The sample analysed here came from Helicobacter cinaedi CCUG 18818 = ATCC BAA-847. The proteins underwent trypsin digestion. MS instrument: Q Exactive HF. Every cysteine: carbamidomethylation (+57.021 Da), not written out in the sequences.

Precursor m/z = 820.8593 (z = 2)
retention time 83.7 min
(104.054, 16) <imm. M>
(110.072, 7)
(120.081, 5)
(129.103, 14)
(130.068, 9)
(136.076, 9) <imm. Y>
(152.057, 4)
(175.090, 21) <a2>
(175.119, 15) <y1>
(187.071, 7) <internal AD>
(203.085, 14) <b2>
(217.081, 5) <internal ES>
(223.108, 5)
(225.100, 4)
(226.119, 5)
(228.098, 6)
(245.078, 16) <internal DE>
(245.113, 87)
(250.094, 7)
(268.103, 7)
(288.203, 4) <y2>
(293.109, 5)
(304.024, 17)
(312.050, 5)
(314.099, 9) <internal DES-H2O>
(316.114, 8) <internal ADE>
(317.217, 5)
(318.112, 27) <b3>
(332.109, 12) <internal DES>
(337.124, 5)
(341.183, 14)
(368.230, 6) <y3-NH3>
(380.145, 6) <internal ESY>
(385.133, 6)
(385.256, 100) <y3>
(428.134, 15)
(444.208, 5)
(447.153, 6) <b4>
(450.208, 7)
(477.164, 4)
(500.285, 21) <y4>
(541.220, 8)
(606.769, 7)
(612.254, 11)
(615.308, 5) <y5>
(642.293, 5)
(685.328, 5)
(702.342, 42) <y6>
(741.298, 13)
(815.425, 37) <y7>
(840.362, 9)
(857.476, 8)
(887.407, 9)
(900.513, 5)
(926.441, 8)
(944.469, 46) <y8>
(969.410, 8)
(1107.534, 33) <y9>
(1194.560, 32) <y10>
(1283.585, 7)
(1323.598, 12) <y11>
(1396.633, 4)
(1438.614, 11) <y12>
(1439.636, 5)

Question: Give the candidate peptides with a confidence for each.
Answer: MADESYEISDDPLR
Reliability: 99%

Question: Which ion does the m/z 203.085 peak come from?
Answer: Assignment for m/z 203.085: b2, i.e. the first 2 residues (MA), charge 1+.

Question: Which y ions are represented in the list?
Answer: y1, y2, y3, y4, y5, y6, y7, y8, y9, y10, y11 and y12.

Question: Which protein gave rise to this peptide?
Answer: Biotin carboxylase (HCBAA847_1014, A0AAI8MIS0), residues 44 to 57; number of other genes with the same peptide: 1.

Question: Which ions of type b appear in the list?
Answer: b2, b3 and b4.